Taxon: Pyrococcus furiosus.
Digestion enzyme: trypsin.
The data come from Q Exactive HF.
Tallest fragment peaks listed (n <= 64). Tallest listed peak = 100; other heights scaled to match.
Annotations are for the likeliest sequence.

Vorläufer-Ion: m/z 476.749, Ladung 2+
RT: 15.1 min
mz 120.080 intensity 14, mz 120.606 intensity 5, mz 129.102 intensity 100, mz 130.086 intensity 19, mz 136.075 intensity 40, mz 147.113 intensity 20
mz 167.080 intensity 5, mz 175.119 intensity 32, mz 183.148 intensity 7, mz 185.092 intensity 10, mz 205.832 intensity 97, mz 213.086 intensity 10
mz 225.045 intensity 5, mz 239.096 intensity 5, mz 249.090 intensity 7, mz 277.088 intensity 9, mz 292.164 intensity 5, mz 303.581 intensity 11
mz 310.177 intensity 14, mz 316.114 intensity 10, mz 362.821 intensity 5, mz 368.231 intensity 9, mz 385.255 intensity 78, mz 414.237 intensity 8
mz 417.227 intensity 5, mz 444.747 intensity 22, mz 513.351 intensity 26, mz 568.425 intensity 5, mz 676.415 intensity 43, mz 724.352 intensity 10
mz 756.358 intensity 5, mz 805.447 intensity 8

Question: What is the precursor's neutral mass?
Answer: Applying (m/z − 1.00728) × 2 yields 951.483 Da.

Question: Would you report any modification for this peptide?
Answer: Yes. Modification list: oxidation on M1.

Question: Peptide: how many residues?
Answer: It contains 7 residues.

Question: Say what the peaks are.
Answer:
  175.119 y1 +R
  385.255 y3 +PI
  513.351 y4 +K
  676.415 y5 +Y
  277.088 b2 +M(ox)E
  368.231 y3-NH3
  213.086 b2-CH4SO
  249.090 a2
  444.747 precursor-CH4SO(2+)
  136.075 imm(Y)

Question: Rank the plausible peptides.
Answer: M(ox)EYKPIR
Chance of being right: 99%

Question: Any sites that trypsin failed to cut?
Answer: None present.